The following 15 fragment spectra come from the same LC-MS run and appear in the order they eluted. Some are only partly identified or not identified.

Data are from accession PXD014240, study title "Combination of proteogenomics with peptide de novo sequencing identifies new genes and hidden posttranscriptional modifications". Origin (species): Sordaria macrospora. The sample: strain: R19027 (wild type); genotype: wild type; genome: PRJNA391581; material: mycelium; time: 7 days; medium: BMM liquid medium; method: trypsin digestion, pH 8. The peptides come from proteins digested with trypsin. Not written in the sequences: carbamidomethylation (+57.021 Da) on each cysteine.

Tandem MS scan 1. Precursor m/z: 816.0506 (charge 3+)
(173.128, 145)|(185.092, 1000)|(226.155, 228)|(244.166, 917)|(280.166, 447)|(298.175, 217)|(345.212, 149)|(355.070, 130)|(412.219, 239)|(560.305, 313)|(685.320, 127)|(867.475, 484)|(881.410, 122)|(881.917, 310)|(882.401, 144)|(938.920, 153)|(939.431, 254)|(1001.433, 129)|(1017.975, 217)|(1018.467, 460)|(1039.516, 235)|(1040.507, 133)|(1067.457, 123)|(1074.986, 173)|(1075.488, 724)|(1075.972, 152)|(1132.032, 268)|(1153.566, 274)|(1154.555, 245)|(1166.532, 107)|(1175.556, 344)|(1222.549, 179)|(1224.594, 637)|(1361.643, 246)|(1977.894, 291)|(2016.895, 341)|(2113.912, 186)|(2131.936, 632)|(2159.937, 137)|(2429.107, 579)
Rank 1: PSINGTN(deam)GTNGAHANGDGHINTTPK
Match probability: 90%
Competing matches: PSINGTNGTN(deam)GAHANGDGHINTTPK (10%)
The site of the modification is ambiguous.
Calculated monoisotopic mass: 2445.1269 Da | Mass error: +1.3 ppm | Source protein: inositol-3-phosphate synthase (SMACR_06543, A0A8S8ZXD5) | Residues the ladder does not order: P1-S2, G8-A12, G16-D17, G18-I20, N21-T22, P24-K25
Ions assigned (top candidate): 185.092 = b2 | 244.166 = y2 | 1224.594 = y12 | 2131.936 = y22-NH3 | 867.475 = y8 | 280.166 = b3-H2O | 2016.895 = y21-H2O | 560.305 = y5 | 1977.894 = y20 | 1153.566 = y11 | 939.431 = b10-H2O | 1361.643 = y13 | 412.219 = b4 | 1039.516 = y10 | 226.155 = y2-H2O | 298.175 = b3 | 1017.975 = y21 2+ | 1222.549 = b13 | 1074.986 = y22 2+ | 938.920 = y19 2+ | 345.212 = y3 | 685.320 = b7 | 1067.457 = b12-H2O | 881.410 = y18 2+ | 1166.532 = y24-NH3 2+

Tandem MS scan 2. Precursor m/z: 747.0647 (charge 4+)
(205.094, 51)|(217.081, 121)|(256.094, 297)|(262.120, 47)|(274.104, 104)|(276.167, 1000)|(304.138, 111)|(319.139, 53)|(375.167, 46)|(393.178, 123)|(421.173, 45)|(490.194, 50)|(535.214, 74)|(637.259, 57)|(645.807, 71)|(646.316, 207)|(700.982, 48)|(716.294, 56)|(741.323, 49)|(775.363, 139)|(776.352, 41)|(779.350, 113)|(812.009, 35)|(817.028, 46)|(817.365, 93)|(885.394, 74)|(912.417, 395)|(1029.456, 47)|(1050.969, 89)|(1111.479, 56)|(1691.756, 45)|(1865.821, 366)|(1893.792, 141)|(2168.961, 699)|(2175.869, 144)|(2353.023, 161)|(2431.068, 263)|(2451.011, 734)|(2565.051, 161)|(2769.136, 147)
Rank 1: DTGFNPSS(ph)PHSSSGAADSYKHEGTPDTR
Match probability: 55%
Competing matches: DTGFNPS(ph)SPHSSSGAADSYKHEGTPDTR (15%); DTGFNPSSPHSS(ph)SGAADSYKHEGTPDTR (10%); DTGFNPSSPHS(ph)SSGAADSYKHEGTPDTR (10%); anything else (10%)
The site of the modification is ambiguous.
Source protein: RRM domain-containing protein (SMACR_08082, A0A8S8ZRM0)
Ions assigned (top candidate): 276.167 = y2 | 2451.011 = y23 | 2168.961 = y21-H3PO4 | 912.417 = y8 | 1865.821 = y18 | 256.094 = b3-H2O | 646.316 = y6 | 2565.051 = y24 | 2353.023 = y23-H3PO4 | 2769.136 = y26 | 775.363 = y7 | 393.178 = a4 | 217.081 = b2 | 274.104 = b3 | 535.214 = b5 | 645.807 = y11 2+ | 319.139 = int. GFN | 262.120 = int. FN | 1691.756 = y16 | 421.173 = b4

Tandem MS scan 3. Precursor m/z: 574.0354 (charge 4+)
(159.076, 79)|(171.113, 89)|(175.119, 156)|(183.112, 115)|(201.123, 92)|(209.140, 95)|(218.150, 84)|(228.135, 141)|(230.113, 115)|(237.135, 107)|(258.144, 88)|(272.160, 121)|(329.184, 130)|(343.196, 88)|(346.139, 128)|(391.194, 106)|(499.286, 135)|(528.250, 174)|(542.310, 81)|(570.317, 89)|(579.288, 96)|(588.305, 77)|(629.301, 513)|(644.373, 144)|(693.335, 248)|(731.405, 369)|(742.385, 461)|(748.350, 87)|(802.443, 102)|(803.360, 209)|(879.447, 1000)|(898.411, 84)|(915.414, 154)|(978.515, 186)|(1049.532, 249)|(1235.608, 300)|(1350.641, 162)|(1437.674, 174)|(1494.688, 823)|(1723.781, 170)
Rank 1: AGVTGLATQGSN(deam)GEAVHLTHSER
Match probability: 98%
Competing matches: none
Calculated monoisotopic mass: 2292.1095 Da | Mass error: +1.3 ppm | Source protein: Dihydrodipicolinate synthetase (SMACR_07903, A0A8S8ZN77) | Residues the ladder does not order: A1-V3, G5-L6, T8-Q9, G13-E14, S21-E22
Ions assigned: 879.447 = y7 | 1494.688 = y14 | 629.301 = y5 | 742.385 = y6 | 1235.608 = y11 | 1049.532 = y9 | 803.360 = y15-NH3 2+ | 978.515 = y8 | 528.250 = y4 | 1437.674 = y13 | 1723.781 = y16 | 1350.641 = y12 | 175.119 = y1 | 228.135 = b3 | 499.286 = b6 | 329.184 = b4 | 272.160 = int. TGL | 230.113 = int. TQ | 183.112 = int. VT-H2O | 237.135 = int. VH | 391.194 = y3 | 209.140 = int. VH-CO | 201.123 = int. VT | 171.113 = int. GL | 570.317 = b7 | 258.144 = int. GVT | 343.196 = int. TGLA | 159.076 = int. TG

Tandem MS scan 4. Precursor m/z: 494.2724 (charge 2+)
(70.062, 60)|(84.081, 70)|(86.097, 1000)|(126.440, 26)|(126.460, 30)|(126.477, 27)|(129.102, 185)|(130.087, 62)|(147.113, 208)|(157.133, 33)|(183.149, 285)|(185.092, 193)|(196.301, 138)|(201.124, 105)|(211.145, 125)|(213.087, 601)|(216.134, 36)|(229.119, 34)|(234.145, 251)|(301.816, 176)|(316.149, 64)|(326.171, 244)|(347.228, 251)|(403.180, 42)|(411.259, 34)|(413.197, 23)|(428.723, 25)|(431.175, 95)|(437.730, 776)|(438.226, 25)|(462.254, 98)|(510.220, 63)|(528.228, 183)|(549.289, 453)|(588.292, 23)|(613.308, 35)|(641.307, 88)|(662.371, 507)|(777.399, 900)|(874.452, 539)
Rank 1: LPDISDLSK
Match probability: 99%
Competing matches: none
Calculated monoisotopic mass: 986.5284 Da | Mass error: +1.8 ppm | Source protein: Dipeptidyl-peptidase V (SMACR_04565, A0A8S9A5Q7) | Residues the ladder does not order: none
Ions assigned: 86.097 = immonium L/I | 777.399 = y7 | 437.730 = y8 2+ | 213.087 = int. PD | 874.452 = y8 | 662.371 = y6 | 549.289 = y5 | 183.149 = a2 | 234.145 = y2 | 347.228 = y3 | 326.171 = b3 | 147.113 = y1 | 185.092 = int. PD-CO | 129.102 = y1-H2O | 528.228 = int. PDISD | 211.145 = b2 | 201.124 = int. IS | 462.254 = y4 | 431.175 = int. DISD | 641.307 = b6 | 84.081 = immonium K-NH3 | 316.149 = int. DIS | 130.087 = y1-NH3 | 403.180 = int. SDLS | 216.134 = y2-H2O | 229.119 = int. DI | 428.723 = y8-H2O 2+

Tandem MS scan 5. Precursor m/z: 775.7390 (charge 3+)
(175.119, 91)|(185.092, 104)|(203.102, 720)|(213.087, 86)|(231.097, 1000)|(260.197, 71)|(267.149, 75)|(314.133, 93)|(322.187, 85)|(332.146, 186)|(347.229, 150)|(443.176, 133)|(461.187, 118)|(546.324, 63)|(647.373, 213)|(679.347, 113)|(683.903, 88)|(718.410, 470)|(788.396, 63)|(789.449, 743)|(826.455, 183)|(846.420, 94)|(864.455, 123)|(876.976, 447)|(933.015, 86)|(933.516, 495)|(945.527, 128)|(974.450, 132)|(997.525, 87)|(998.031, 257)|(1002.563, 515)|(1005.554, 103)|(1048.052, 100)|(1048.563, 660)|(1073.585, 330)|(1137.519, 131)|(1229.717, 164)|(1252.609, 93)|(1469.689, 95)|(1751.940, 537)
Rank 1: TETELTD(-h2o)GRGPIAGGVAATAQSLK
Match probability: 75%
Competing matches: TETELT(-h2o)DGRGPIAGGVAATAQSLK (15%)
The site of the modification is ambiguous.
Source protein: SMP domain-containing protein (SMACR_03184, A0A8S9A5M4)
Ions assigned (top candidate): 231.097 = b2 | 789.449 = y8 | 203.102 = a2 | 1751.940 = y19 | 1002.563 = y11 | 718.410 = y7 | 1073.585 = y12 | 647.373 = y6 | 332.146 = b3 | 347.229 = y3 | 443.176 = b4-H2O | 945.527 = y10 | 461.187 = b4 | 1048.052 = y22 2+ | 1252.609 = b12 | 314.133 = b3-H2O | 997.525 = y21 2+ | 933.015 = y20 2+ | 213.087 = b2-H2O | 260.197 = y2 | 546.324 = y5

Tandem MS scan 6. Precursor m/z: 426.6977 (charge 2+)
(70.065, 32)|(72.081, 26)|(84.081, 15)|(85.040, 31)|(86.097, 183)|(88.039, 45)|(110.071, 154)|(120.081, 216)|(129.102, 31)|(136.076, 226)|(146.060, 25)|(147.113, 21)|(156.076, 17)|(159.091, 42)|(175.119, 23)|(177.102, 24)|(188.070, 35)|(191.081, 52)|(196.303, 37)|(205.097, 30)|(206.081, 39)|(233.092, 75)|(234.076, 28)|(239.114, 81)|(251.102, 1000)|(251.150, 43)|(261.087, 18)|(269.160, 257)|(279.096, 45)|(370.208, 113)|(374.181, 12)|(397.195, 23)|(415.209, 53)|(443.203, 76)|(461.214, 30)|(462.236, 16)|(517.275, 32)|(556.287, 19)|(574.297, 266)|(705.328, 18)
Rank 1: DYGFTHL
Match probability: 95%
Competing matches: none
Calculated monoisotopic mass: 851.3814 Da | Mass error: -0.6 ppm | Source protein: Uridylate kinase (SMACR_00632, A0A8S8ZXP7) | Residues the ladder does not order: D1-Y2, H6-L7
Ions assigned: 251.102 = a2 | 574.297 = y5 | 269.160 = y2 | 136.076 = immonium Y | 120.081 = immonium F | 86.097 = immonium L/I | 110.071 = immonium H | 370.208 = y3 | 239.114 = int. TH | 443.203 = int. GFTH | 88.039 = a1 | 279.096 = b2 | 251.150 = y2-H2O | 517.275 = y4 | 205.097 = int. GF | 177.102 = int. GF-CO | 556.287 = y5-H2O | 261.087 = b2-H2O

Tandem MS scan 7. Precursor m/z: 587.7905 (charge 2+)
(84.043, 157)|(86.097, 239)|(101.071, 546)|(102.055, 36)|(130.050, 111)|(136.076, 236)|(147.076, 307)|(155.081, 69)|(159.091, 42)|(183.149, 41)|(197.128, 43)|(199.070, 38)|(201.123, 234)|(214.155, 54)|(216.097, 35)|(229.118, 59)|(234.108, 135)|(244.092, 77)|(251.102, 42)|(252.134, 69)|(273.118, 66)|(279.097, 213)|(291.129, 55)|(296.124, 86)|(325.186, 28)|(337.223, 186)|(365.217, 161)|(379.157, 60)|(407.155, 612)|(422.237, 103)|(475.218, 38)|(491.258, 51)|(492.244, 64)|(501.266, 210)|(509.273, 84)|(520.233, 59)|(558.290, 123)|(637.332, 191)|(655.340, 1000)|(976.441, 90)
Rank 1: YDQIPGPLGSQ
Match probability: 99%
Competing matches: none
Calculated monoisotopic mass: 1173.5666 Da | Mass error: -0.1 ppm | Source protein: Putative trihydroxynaphthalene reductase (tih, A7DWM6) | Residues the ladder does not order: Y1-D2, P7-L8
Ions assigned: 655.340 = y7 | 407.155 = b3 | 101.071 = immonium Q | 147.076 = y1 | 86.097 = immonium L/I | 136.076 = immonium Y | 279.097 = b2 | 501.266 = y5 | 637.332 = y7-H2O | 365.217 = int. IPGP | 234.108 = y2 | 558.290 = y6 | 130.050 = y1-NH3 | 422.237 = int. PGPLG | 509.273 = int. PGPLGS | 244.092 = int. DQ | 252.134 = int. PGP | 155.081 = int. PG | 273.118 = y3-H2O | 379.157 = a3 | 291.129 = y3 | 251.102 = a2 | 216.097 = y2-H2O | 325.186 = int. GPLG

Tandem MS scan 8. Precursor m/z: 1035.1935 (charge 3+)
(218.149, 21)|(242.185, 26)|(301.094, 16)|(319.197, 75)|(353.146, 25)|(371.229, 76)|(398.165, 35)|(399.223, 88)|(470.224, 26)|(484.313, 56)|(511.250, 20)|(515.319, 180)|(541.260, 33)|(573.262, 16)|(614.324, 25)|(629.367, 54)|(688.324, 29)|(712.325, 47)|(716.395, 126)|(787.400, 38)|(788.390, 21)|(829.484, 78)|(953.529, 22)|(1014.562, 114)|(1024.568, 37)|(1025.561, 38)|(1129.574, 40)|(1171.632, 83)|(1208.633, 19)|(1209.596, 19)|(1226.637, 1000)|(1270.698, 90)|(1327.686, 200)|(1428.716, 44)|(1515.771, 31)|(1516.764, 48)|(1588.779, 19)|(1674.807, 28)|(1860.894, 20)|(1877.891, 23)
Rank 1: IKELPN(deam)GTVAFVCSASTTPDGQLSNPVTAK
Match probability: 90%
Competing matches: none
Calculated monoisotopic mass: 3102.5543 Da | Mass error: +1.4 ppm | Source protein: Dipeptidyl-peptidase V (SMACR_04565, A0A8S9A5Q7) | Residues the ladder does not order: I1-K2, P5-V9, C13-A15, G21-Q22, P26-V27, A29-K30
Ions assigned: 1226.637 = y12 | 1327.686 = y13 | 515.319 = y5 | 716.395 = y7 | 1014.562 = y10 | 1270.698 = b12 | 1171.632 = b11 | 829.484 = y8 | 371.229 = b3 | 319.197 = y3 | 484.313 = b4 | 629.367 = y6 | 1516.764 = y15 M+1 | 1428.716 = y14 | 1129.574 = y11 | 1024.568 = b10 | 398.165 = int. PDGQ | 541.260 = int. PN(deam)GTVA | 1515.771 = y15 | 242.185 = b2 | 470.224 = int. PN(deam)GTV | 953.529 = b9 | 218.149 = y2 | 1860.894 = b18-NH3 | 511.250 = int. PDGQL | 1209.596 = y12-NH3 | 1208.633 = y12-H2O | 1588.779 = b15

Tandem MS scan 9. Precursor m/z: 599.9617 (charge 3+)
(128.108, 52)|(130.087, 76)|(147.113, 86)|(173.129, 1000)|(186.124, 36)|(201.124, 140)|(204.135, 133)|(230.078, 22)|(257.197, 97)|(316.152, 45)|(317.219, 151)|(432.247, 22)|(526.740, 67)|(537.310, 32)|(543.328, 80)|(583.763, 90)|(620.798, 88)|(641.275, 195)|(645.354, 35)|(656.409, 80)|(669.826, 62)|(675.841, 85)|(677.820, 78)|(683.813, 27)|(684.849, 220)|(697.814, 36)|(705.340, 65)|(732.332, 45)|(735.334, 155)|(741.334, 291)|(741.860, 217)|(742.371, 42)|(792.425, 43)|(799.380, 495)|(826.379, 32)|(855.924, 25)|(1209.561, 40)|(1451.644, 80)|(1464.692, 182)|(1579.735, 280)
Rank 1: unknown

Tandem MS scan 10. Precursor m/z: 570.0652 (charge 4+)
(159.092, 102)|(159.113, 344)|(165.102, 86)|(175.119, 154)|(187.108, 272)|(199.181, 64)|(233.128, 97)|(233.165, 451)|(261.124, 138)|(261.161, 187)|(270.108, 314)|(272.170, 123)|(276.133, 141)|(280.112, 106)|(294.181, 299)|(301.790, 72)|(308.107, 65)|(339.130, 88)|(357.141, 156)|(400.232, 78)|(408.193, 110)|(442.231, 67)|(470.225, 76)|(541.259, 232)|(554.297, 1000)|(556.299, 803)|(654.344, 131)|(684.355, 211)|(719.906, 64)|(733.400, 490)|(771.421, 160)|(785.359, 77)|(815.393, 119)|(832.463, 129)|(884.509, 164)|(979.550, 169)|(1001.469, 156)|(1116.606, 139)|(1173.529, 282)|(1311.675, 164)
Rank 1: VSPGDSLAIIAHHAQLIPYFK
Match probability: 90%
Competing matches: none
Calculated monoisotopic mass: 2276.2317 Da | Mass error: -0.0 ppm | Source protein: Phosphoglucomutase (SMACR_04221, A0A8S8ZTC5) | Residues the ladder does not order: V1-S2, P3-I17, P18-Y19, F20-K21
Ions assigned: 554.297 = y4 | 159.113 = a2 | 270.108 = int. PGD | 294.181 = y2 | 187.108 = b2 | 541.259 = int. PGDSLA | 357.141 = int. SPGD | 654.344 = y11-NH3 2+ | 408.193 = int. PYF | 470.225 = int. PGDSL

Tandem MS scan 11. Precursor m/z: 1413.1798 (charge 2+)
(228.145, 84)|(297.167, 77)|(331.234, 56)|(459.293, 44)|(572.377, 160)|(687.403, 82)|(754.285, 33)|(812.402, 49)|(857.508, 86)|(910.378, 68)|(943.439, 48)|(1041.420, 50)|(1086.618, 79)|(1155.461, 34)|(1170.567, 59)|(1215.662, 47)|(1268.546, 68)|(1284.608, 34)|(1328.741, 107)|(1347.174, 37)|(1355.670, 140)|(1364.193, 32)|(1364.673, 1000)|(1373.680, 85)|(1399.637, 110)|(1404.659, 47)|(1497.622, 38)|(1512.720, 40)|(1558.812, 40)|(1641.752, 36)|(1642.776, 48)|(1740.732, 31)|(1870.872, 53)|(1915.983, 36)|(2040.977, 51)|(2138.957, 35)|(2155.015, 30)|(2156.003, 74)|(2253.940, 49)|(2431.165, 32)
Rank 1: RAS(ph)SSANGVMNINDLETQGIDLQIAK
Match probability: 70%
Competing matches: RASSS(ph)ANGVMNINDLETQGIDLQIAK (15%); RASS(ph)SANGVMNINDLETQGIDLQIAK (10%)
The site of the modification is ambiguous.
Source protein: Uncharacterized protein (SMACR_00711, A0A8S8ZSX0)
Ions assigned (top candidate): 572.377 = y5 | 1399.637 = b14-H3PO4 | 1328.741 = y12 | 857.508 = y8 | 228.145 = b2 | 687.403 = y6 | 1086.618 = y10 | 297.167 = b3-H3PO4 | 2156.003 = b21-H3PO4 | 1268.546 = b12 | 910.378 = b9 | 1170.567 = b12-H3PO4 | 331.234 = y3 | 1870.872 = b18-H3PO4 | 2040.977 = b20-H3PO4 | 1041.420 = b10 | 812.402 = b9-H3PO4 | 943.439 = b10-H3PO4 | 1215.662 = y11 | 1404.659 = precursor-NH3 2+ | 459.293 = y4 | 1512.720 = b15-H3PO4 | 1497.622 = b14 | 1641.752 = b16-H3PO4 | 1915.983 = y17 | 2138.957 = b20 | 1155.461 = b11 | 1284.608 = b13-H3PO4 | 754.285 = b7 | 1364.193 = precursor-H3PO4 2+

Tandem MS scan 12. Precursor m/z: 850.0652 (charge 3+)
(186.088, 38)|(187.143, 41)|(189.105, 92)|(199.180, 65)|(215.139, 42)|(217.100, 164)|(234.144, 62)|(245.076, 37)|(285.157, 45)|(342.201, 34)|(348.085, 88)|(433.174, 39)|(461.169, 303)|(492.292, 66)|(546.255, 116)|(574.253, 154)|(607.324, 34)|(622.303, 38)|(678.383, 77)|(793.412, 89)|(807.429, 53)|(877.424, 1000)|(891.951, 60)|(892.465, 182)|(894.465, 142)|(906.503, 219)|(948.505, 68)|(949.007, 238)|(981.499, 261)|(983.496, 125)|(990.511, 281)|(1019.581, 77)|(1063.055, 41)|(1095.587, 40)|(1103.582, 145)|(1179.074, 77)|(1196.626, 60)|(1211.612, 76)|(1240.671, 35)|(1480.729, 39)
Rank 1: NAVNFDDNFWETLSSESVFVAR selected as M+1
Match probability: 90%
Competing matches: none
Calculated monoisotopic mass: 2546.1714 Da | Source protein: Nuclear condensin complex subunit 3 C-terminal domain-containing protein (SMACR_07101, A0A8S8ZQ86) | Residues the ladder does not order: N1-A2, N4-L13, S17-V18, F19-R22
Ions assigned: 877.424 = y8-NH3 | 981.499 = y9 | 894.465 = y8 | 678.383 = y6 | 492.292 = y4 | 807.429 = y7 | 285.157 = b3 | 186.088 = b2

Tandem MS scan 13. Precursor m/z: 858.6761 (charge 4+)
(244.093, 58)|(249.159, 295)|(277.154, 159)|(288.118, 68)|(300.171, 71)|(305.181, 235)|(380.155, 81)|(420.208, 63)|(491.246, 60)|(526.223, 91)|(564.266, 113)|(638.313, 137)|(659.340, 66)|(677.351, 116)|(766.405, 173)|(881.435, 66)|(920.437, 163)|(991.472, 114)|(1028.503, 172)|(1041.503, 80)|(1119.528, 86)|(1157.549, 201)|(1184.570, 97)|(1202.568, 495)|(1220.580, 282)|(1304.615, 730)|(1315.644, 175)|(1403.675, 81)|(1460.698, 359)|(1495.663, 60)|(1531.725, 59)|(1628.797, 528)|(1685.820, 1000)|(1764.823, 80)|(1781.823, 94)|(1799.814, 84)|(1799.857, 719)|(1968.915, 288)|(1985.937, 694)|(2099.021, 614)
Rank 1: LYTDAINEAQTILWNGPAGVFEFDKFAN(deam)GTK
Match probability: 99%
Competing matches: none
Calculated monoisotopic mass: 3430.6721 Da | Mass error: +0.9 ppm | Source protein: Phosphoglycerate kinase (SMACR_03048, A0A8S8ZW14) | Residues the ladder does not order: L1-Y2, T3-A5, N7-E8, G29-K31
Ions assigned: 1685.820 = y16 | 1304.615 = y11 | 1799.857 = y17 | 1985.937 = y18 | 2099.021 = y19 | 1628.797 = y15 | 1202.568 = b11-H2O | 1460.698 = y13 | 249.159 = a2 | 1968.915 = y18-NH3 | 1220.580 = b11 | 305.181 = y3 | 1157.549 = y10 | 1315.644 = b12-H2O | 766.405 = y7 | 1028.503 = y9 | 920.437 = b8 | 277.154 = b2 | 638.313 = y6 | 677.351 = b6 | 991.472 = b9 | 564.266 = b5 | 1119.528 = b10 | 1403.675 = y12 | 1041.503 = y19-NH3 2+ | 300.171 = int. LW | 288.118 = int. TDA | 881.435 = y8 | 659.340 = b6-H2O | 420.208 = y4 | 491.246 = y5 | 1531.725 = y14 | 244.093 = int. NE

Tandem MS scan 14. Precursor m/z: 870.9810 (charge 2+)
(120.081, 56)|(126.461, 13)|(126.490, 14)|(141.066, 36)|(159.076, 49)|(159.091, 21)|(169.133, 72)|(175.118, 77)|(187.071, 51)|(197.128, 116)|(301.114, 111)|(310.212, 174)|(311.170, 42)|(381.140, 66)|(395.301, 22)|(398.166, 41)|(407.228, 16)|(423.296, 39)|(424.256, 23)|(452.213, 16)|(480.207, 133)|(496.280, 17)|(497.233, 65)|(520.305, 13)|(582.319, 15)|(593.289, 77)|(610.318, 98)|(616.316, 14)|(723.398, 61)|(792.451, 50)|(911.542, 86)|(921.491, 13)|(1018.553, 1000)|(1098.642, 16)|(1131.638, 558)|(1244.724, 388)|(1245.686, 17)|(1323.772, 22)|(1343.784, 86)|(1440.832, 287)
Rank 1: N(deam)ANPVIIPELLYLDR
Match probability: 65%
Competing matches: NAN(deam)PVIIPELLYLDR (15%); anything else (20%)
The site of the modification is ambiguous.
Source protein: ubiquitinyl hydrolase 1 (SMACR_08750, A0A8S9A009)
Ions assigned (top candidate): 1018.553 = y8 | 1131.638 = y9 | 1244.724 = y10 | 1440.832 = y12 | 310.212 = int. PVI | 480.207 = b5-NH3 | 197.128 = int. PV | 301.114 = b3 | 610.318 = b6 | 1343.784 = y11 | 175.118 = y1 | 593.289 = b6-NH3 | 169.133 = int. PV-CO | 381.140 = b4-NH3 | 497.233 = b5 | 723.398 = b7 | 187.071 = b2 | 792.451 = y6 | 159.076 = a2 | 311.170 = int. NPV | 398.166 = b4 | 423.296 = int. PVII | 424.256 = int. NPVI | 582.319 = a6 | 921.491 = y7

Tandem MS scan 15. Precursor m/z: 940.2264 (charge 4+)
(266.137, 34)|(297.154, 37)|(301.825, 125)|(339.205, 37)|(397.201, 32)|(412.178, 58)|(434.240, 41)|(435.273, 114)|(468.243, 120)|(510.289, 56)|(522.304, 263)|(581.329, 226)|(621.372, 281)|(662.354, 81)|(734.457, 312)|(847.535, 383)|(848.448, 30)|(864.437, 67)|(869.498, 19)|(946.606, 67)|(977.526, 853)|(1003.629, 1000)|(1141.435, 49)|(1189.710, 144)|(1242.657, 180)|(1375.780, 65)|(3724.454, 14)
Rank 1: IPVAAEPGLEPPAPAQN(deam)GGGANDEEGESVGVLLVSFLR
Match probability: 70%
Competing matches: IPVAAEPGLEPPAPAQNGGGAN(deam)DEEGESVGVLLVSFLR (15%); anything else (15%)
Source protein: Elongator complex protein 6 (SMACR_05411, A0A8S8ZNH0)
Ions assigned (top candidate): 1003.629 = y9 | 977.526 = b10 | 847.535 = y7 | 734.457 = y6 | 621.372 = y5 | 522.304 = y4 | 581.329 = b6 | 1242.657 = b13 | 1189.710 = y11 | 468.243 = int. PVAAE | 435.273 = y3 | 946.606 = y8 | 1375.780 = y13 | 434.240 = int. PPAPA | 339.205 = int. PVAA | 297.154 = int. PAQ